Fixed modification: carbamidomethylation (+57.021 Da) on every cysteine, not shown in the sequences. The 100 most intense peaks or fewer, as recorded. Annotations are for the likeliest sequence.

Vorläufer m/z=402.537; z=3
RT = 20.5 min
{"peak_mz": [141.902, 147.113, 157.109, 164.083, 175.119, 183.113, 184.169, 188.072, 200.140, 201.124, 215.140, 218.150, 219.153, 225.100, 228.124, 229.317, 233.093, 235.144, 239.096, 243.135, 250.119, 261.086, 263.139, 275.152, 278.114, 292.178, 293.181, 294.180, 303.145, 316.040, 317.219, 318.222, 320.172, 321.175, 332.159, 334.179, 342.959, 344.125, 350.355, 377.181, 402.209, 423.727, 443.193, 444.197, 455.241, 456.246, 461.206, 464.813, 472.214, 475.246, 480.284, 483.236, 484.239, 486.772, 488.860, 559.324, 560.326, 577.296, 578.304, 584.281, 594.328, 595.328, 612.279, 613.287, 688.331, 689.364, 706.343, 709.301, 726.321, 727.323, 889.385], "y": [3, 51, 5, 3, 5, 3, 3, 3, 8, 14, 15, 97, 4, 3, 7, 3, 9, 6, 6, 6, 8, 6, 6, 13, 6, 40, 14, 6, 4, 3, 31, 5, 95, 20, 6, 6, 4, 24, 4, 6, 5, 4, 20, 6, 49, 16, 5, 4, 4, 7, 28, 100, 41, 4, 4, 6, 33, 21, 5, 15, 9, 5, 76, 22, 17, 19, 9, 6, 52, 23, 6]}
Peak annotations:
147.11 y(1) +K
218.15 y(2) +A
317.22 y(3) +V
480.28 y(4) +Y
594.33 y(5) +N
320.17 b(2) +RY
483.24 b(3) +Y
612.28 b(4) +E
726.32 b(5) +N
889.39 b(6) +Y
200.14 y(2)-18
201.12 y(2)-17
577.30 y(5)-17
706.34 y(6)-17
303.15 b(2)-17
709.30 b(5)-17
292.18 a(2)
455.24 a(3)
584.28 a(4)
235.14 int. YV-28
250.12 int. NY-28
263.14 int. YV
278.11 int. NY
334.18 int. YVA
377.18 int. NYV
219.15 y(2) isotope
293.18 a(2) isotope
318.22 y(3) isotope
321.18 b(2) isotope
456.25 a(3) isotope
484.24 b(3) isotope
578.30 y(5)-17 isotope
595.33 y(5) isotope
613.29 b(4) isotope
727.32 b(5) isotope
What it could be:
#1 RYYENYVAK (99%)
Calculated monoisotopic mass: 1204.5877 Da
Matched intensity: 77%
Protein match: E3 ubiquitin-protein ligase NRDP1 (RNF41, Q9H4P4)
Residues: 270-278
Taxon: Homo sapiens
Observed mass: 1204.589 Da

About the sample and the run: Organism(s): Homo sapiens. The sample: strain: HEK293T; material: virus-like particles; genotype: GAG-RNF41 bait. The digestion used trypsin. The technique used to fragment the peptides was HCD.